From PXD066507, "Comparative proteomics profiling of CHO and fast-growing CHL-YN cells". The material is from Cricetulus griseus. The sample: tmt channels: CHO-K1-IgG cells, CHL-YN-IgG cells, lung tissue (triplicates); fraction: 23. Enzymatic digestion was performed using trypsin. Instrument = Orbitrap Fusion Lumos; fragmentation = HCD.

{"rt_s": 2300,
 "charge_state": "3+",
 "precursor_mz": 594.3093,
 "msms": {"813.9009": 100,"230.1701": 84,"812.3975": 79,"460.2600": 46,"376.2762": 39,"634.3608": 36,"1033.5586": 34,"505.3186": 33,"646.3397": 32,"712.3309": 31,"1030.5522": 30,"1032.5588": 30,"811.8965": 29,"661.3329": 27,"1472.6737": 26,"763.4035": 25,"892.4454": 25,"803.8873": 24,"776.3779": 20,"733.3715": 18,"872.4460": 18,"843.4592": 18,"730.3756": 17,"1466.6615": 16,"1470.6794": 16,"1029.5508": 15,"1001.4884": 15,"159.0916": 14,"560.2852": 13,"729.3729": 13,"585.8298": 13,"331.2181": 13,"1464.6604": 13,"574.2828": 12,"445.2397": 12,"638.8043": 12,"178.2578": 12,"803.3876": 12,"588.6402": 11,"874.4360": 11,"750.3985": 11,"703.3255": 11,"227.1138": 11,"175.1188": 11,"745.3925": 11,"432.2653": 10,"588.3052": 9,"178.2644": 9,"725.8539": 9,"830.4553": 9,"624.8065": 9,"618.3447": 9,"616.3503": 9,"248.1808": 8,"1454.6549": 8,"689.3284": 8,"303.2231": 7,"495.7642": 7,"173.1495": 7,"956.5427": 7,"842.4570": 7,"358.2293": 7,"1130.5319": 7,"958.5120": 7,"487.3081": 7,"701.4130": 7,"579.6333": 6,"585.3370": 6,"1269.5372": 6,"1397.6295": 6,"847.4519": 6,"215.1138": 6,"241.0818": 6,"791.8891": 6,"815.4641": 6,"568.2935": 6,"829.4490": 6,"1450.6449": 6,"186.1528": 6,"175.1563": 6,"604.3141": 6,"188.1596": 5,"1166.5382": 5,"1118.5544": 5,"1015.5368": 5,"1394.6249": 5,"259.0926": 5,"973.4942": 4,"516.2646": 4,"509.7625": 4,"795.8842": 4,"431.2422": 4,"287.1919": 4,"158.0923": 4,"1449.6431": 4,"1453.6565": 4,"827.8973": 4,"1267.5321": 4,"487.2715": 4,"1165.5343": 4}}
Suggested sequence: (+229.16)-TEWSREEEEK(+229.16)
Match probability: 0.99
Next best: n/a
Mods: a TMT 6/10/11-plex tag on the N-terminus and a TMT 6/10/11-plex tag on K10; Theoretical neutral mass: 1779.9045 Da; Share of listed intensity explained: 41%; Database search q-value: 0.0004; Order not shown by the fragments: none
Labelled peaks: 159.0916 [Imm-W]; 230.1701 [cleaved tag]; 303.2231 [a1]; 331.2181 [b1]; 376.2762 [y1]; 432.2653 [a2]; 445.2397 [b5²⁺]; 460.2600 [b2]; 487.3081 [y2-H2O]; 505.3186 [y2]; 509.7625 [b6²⁺]; 516.2646 [y6-NH3²⁺]; 568.2935 [y7²⁺]; 574.2828 [b7²⁺]; 588.3052 [precursor-H2O³⁺]; 588.6402 [precursor-H2O³⁺ isotope]; 616.3503 [y3-H2O]; 618.3447 [a3]; 634.3608 [y3]; 638.8043 [b8²⁺]; 646.3397 [b3]; 661.3329 [y8²⁺]; 703.3255 [b9²⁺]; 725.8539 [y9²⁺]; 733.3715 [b4]; 745.3925 [y4-H2O]; 763.4035 [y4]; 872.4460 [b5-NH3]; 874.4360 [y5-H2O]; 892.4454 [y5]; 1001.4884 [b6-NH3]; 1118.5544 [y7-NH3]; 1130.5319 [b7-NH3]